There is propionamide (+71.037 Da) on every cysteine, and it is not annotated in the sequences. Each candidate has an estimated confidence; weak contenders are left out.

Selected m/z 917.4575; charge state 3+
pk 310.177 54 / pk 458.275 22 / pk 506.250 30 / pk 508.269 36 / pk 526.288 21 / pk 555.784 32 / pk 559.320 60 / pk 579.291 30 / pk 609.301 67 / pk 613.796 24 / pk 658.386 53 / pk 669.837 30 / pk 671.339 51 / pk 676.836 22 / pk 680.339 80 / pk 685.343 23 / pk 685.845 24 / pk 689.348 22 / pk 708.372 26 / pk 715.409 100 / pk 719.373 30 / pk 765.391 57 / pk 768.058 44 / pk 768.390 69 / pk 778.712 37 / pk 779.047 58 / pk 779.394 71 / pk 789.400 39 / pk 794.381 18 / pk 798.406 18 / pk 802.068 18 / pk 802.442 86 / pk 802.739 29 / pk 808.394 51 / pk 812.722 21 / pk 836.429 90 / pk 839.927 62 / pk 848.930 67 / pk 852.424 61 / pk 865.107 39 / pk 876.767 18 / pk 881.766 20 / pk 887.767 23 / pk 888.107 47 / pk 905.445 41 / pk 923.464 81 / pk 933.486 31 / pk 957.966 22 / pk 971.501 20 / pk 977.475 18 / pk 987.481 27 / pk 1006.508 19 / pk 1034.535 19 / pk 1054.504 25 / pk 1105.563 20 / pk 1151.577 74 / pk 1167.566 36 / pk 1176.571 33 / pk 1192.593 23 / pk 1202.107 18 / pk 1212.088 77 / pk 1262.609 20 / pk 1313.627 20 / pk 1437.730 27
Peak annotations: 1054.504 y9, 613.796 y11^2, 1313.627 y12, 1212.088 y22^2, 808.394 y22^3, 1262.609 y23^2, 526.288 b5, 689.348 b6, 669.837 b12^2, 1437.730 b13, 719.373 b13^2, 798.406 b15^2, 848.930 b16^2, 310.177 b3-18, 671.339 b6-18, 789.400 b15-18^2, 839.927 b16-18^2
Possible identities:
* LP[+15.9949]TPTYGDLNHLVSATM[+15.9949]SGVTTCLR	low
Precursor neutral mass: 2749.351 Da

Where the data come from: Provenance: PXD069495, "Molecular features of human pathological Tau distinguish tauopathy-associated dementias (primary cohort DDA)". The sample material stems from Homo sapiens. Sample details: material: cerebral cortex; clinical group: chronic traumatic encephalopathy; extract: sarkosyl-insoluble fraction. The digest was prepared with trypsin. Instrument used: timsTOF Pro.